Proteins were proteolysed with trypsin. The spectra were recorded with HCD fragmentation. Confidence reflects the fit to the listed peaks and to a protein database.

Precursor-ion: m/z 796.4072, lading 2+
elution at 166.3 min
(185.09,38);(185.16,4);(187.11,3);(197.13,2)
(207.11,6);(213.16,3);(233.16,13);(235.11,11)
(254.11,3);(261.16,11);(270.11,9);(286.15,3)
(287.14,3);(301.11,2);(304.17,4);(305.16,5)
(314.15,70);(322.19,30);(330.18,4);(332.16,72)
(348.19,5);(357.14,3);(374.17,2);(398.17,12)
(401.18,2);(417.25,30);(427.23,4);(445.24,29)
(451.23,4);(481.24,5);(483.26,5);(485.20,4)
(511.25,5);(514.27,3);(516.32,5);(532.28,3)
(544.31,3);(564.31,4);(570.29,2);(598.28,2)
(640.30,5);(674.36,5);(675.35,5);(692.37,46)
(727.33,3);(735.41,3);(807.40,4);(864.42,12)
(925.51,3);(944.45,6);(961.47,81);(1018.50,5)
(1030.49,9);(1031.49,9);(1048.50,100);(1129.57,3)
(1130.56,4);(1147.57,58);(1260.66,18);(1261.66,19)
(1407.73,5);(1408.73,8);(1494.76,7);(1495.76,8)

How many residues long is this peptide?
Its length is 14 residues.

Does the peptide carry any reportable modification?
No, nothing to report.

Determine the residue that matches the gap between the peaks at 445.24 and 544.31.
The spacing comes out at 99.07. That corresponds to valine (V), residue mass 99.07.

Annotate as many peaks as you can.
y2 (322.19); y3 (451.23); y4 (564.31); y5 (692.37); y6 (807.40); y7 (864.42); y8 (961.47); y8++ (481.24); y9 (1048.50); y10 (1147.57); y11 (1260.66); y12 (1407.73); y13 (1494.76); b2 (185.09); b3 (332.16); b4 (445.24); b5 (544.31); y2-NH3 (305.16); y5-H2O (674.36); y5-NH3 (675.35); y8-NH3 (944.45); y9-H2O (1030.49); y10-H2O (1129.57); b3-H2O (314.15); b4-H2O (427.23); a3 (304.17); a4 (417.25); a5 (516.32); LV-CO internal (185.16); VS internal (187.11); SF-CO internal (207.11); LV internal (213.16); FL-CO internal (233.16); SF internal (235.11); FL internal (261.16); PGD internal (270.11); GDQ internal (301.11); SFL-H2O internal (330.18); SFL internal (348.19); SPGD internal (357.14); PGDQ internal (398.17); PGDQI internal (511.25); PGDQIE internal (640.30); y9-H2O iso1 (1031.49); y10-H2O iso1 (1130.56); y11 iso1 (1261.66); y12 iso1 (1408.73); y13 iso1 (1495.76)

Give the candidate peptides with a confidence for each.
PSFLVSPGDQIEFR
Conf.: 99%

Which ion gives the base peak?
m/z 1048.50: y9, the last 9 residues (SPGDQIEFR), charge 1+.

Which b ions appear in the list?
b2, b3, b4 and b5.

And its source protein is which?
Small ribosomal subunit protein uS4 (rpsD, P59129), residues 130 to 143.

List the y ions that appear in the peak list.
y2, y3, y4, y5, y6, y7, y8, y9, y10, y11, y12 and y13.